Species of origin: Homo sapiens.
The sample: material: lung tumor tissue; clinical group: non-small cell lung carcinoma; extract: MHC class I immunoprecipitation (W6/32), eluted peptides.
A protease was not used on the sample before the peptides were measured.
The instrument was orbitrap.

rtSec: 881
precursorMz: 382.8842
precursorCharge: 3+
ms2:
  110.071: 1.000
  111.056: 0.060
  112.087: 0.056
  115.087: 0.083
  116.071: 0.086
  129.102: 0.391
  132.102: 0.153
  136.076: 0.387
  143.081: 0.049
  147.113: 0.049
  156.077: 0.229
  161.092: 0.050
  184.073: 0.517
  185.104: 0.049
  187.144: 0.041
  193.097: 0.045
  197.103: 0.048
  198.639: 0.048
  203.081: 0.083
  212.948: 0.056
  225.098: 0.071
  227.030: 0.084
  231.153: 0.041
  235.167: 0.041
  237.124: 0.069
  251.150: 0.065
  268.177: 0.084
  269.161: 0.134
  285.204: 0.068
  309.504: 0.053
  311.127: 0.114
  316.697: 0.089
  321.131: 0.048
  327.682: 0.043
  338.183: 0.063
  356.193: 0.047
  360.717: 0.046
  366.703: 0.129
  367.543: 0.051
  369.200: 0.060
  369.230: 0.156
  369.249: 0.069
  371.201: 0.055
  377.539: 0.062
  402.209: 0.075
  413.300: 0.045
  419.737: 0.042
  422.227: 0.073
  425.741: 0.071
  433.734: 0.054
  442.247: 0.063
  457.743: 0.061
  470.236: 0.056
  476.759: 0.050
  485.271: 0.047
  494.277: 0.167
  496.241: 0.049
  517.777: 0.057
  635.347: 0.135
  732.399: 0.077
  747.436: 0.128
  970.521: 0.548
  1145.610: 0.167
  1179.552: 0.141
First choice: KRKTYNSHL
P(correct): 99%
Other candidates: n/a
Formula: C50H83N17O14
Calculated mass: 1145.6305 Da
Mass error: +0.2 ppm
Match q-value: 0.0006
Observed mass: 1145.631 Da
Peak assignments: 110.071 immonium H | 112.087 immonium R-NH3 | 132.102 y1 | 136.076 immonium Y | 198.639 b3-NH3++ | 251.150 y2-H2O | 268.177 b2-NH3 | 269.161 y2 | 285.204 b2 | 338.183 y3-H2O | 356.193 y3 | 413.300 b3 | 470.236 y4